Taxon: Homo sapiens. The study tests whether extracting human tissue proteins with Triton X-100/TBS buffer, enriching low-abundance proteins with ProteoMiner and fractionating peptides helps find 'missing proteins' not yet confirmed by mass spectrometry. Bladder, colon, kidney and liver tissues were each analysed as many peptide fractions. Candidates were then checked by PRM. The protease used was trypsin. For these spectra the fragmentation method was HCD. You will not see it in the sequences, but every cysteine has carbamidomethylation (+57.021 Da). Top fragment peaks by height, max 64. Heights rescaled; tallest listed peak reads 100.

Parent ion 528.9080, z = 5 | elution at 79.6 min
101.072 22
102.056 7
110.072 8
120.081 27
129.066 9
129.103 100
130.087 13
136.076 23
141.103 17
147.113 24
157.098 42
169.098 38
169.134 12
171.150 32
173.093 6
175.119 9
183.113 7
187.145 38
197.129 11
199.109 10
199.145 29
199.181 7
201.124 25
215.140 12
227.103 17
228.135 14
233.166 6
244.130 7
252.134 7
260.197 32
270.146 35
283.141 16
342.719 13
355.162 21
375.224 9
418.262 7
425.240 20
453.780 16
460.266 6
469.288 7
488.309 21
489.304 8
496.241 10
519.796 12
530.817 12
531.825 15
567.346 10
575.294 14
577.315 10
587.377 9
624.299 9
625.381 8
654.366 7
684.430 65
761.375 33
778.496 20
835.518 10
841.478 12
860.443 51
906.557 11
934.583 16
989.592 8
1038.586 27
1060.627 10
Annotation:
ion	m/z
y1 +K	147.11
y2 +L	260.20
y3 +D	375.22
y4 +L	488.31
y5 +V	587.38
y6 +P	684.43
y6(2+)	342.72
y9 +PEQ	1038.59
y9(2+)	519.80
y12(2+) +PAT	654.37
b2 +GV	157.10
b3 +A	228.14
b7	625.38
b9 +PL	835.52
b9(2+)	418.26
b10 +V	934.58
b11(2+) +Q	531.83
b12(2+) +A	567.35
y1-NH3	130.09
a2	129.10
PAT-H2O internal	252.13
PAT internal	270.15
PEQ internal	355.16
PVLD internal	425.24
PATPE internal	496.24
PATPEQ internal	624.30
imm. Q	101.07
imm. E	102.06
Best hit: GVAGALRPLVQATVPATPEQPVLDLK [very high]
Calculated monoisotopic mass: 2639.5010 Da; Mass error: +1.0 ppm; Explained intensity: 50%; Backbone bonds with an ion: 15 of 25; Order not fixed by the main ion series: G1-V2, G4-R7, P8-L9, T13-V14, P15-T17, P18-Q20